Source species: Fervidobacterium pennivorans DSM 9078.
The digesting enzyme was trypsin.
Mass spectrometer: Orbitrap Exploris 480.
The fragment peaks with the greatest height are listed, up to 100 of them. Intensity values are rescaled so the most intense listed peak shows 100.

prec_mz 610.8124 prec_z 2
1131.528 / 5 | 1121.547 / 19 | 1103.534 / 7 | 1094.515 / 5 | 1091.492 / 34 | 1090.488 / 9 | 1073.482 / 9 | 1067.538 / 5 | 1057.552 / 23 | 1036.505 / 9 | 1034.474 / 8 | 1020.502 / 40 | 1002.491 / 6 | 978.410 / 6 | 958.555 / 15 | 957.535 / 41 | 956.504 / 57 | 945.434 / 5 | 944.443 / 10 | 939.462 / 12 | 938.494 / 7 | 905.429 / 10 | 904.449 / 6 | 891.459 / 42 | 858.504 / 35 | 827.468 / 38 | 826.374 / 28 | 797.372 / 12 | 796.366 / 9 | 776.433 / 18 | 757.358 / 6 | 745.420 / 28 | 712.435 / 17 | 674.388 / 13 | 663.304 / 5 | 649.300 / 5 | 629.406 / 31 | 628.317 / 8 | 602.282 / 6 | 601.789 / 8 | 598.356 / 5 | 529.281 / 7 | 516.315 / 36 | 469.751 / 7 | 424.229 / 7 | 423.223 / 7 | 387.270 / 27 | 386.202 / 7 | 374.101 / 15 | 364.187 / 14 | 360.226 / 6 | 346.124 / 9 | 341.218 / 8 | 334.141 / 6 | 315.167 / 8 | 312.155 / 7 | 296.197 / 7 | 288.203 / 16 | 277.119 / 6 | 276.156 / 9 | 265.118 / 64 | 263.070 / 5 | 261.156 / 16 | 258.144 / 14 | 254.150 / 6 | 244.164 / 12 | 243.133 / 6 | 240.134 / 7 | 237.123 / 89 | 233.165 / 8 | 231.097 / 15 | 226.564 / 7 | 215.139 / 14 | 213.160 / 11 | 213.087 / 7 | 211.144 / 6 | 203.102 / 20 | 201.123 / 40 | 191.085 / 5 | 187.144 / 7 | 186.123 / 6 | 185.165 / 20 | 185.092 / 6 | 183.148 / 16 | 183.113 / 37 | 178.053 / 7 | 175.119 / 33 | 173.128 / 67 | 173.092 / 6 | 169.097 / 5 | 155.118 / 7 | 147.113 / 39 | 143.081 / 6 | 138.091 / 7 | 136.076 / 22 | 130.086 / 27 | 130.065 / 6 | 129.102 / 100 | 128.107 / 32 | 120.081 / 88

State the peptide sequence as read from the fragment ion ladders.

The precursor at m/z 610.8124 with charge 2+ has a neutral mass of 1219.610 Da.

y ions, from the C-terminus, starting at water plus a proton (19.018):
y1 175.119: +156.101 = R
y2 288.203: +113.084 = L/I
y3 387.270: +99.067 = V
y4 516.315: +129.045 = E
y6 776.433: +260.118 = maybe L/I + M(+15.99), or P + Y; order not shown
y7 891.459: +115.026 = D
y8 1020.502: +129.043 = E
y9 1121.547: +101.045 = T
From: last y ion; to: whole peptide (MH+); difference: 99.07 = V

Reading, N- to C-terminus: VTED<gap 260.118>EVLR (unresolved stretches are given as masses). I and L are not distinguished.

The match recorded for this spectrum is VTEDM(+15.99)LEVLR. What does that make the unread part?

M(+15.99)L accounts for the 260.118 gap (calc. 260.119).
Total: 1219.612 Da calculated, 1219.610 Da from the precursor.

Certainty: 99%
Peak labels:
175.12 y1
288.20 y2
387.27 y3
516.32 y4
776.43 y6
891.46 y7
1020.50 y8
1121.55 y9
201.12 b2
712.44 y6-CH4SO
956.50 y8-CH4SO
1002.49 y8-H2O
1057.55 y9-CH4SO
1103.53 y9-H2O
183.11 b2-H2O
312.16 b3-H2O
173.13 a2
346.12 internal-TED
Likely co-fragmented peptide: TYVLASNLVNK (2+, m/z 611.34): y1 147.11, y2 261.16, b2 265.12, y3 360.23, b3 364.19, y7 745.42, y8 858.50